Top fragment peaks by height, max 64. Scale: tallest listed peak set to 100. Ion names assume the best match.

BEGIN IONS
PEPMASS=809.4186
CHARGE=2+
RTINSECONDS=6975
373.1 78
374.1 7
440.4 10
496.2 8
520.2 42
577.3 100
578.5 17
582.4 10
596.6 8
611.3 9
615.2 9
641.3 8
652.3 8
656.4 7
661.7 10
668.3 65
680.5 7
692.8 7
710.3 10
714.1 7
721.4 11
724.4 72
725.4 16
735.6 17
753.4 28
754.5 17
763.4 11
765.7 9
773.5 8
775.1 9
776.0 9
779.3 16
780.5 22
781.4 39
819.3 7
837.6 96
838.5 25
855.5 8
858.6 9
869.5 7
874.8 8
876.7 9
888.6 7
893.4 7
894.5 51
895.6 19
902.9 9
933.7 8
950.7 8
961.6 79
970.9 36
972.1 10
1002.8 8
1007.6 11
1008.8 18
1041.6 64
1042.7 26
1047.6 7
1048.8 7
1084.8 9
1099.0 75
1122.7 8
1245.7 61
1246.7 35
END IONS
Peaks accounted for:
y3	373.1
y4	520.2
y5	577.3
y6	724.4
y7	837.6
y9	1007.6
y10	1122.7
b5	496.2
b6	611.3
b7	668.3
b8	781.4
b9	894.5
b10	1041.6
b12	1245.7
y7-H2O	819.3
b8-H2O	763.4
a8	753.4
y3 isotope	374.1
y5 isotope	578.5
y6 isotope	725.4
y7 isotope	838.5
b9 isotope	895.6
b10 isotope	1042.7
b12 isotope	1246.7
Ranking:
- [-17.0265]-QLAEADGILFGFPTR 99%
Modifications: cyclisation to pyroglutamate on the N-terminus; Explained intensity: 62%; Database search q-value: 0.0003; Precursor neutral mass: 1616.823 Da

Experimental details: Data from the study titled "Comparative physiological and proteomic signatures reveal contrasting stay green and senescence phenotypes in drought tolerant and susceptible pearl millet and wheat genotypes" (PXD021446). Organisms in this study: Triticum aestivum and [Pennisetum] glaucum subsp. monodii. SDS/phenol protein extraction, SDS-PAGE pre-fractionation, in-gel trypsin digestion; 1 µg peptides on EASY-Spray C18 50 cm column, 90 min gradient, nESI-MS/MS on LTQ Orbitrap Elite, top-20 CID data-dependent acquisition; NSAF label-free quantification. Digested with trypsin. The peptide ions were fragmented by CID; the mass spectrometer was LTQ Orbitrap Elite. Fragment tolerance: 0.5 m/z.